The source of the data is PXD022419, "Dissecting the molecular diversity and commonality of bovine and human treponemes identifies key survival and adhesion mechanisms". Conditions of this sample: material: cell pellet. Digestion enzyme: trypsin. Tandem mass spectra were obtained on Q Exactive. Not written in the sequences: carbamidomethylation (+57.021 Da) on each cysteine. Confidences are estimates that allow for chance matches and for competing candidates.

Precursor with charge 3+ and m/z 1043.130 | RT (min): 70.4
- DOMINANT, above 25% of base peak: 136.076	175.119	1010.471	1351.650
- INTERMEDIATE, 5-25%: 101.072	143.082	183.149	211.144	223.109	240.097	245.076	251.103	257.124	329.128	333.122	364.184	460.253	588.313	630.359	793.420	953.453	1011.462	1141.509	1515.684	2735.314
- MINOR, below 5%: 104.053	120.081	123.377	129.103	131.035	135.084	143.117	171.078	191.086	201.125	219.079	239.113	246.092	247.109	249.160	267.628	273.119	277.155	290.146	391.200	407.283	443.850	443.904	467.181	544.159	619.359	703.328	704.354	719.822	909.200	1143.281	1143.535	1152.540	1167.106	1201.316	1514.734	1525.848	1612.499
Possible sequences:
* SMNMTYLDESGQQQYPLMGCYGIGIDR - 0.90
Mods: only the fixed ones
Elemental formula: C132H203N35O45S4
Theoretical neutral mass: 3126.3555 Da
Bonds covered: 12 of 26
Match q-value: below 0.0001
From protein: Proline--tRNA ligase (proS, A0AA87NRP9)
Position in protein: 427-453
Order not fixed by the main ion series: S1-M2, M4-Q14, P16-L17, G22-I23, G24-I25
Interpreted peaks:
101.07  Imm-Q
104.05  Imm-M
136.08  Imm-Y
175.12  y1
183.15  PL-CO internal
191.09  a2
211.14  PL internal
219.08  b2
245.08  DE internal
246.09  MN internal
249.16  YL-CO internal
257.12  QQ internal
273.12  y2-NH3
277.16  YL internal
290.15  y2
333.12  b3
391.20  YGIG internal
460.25  y4
630.36  y6
793.42  y7
953.45  y8
1010.47  y9
1141.51  y10
1351.65  y12
1514.73  y13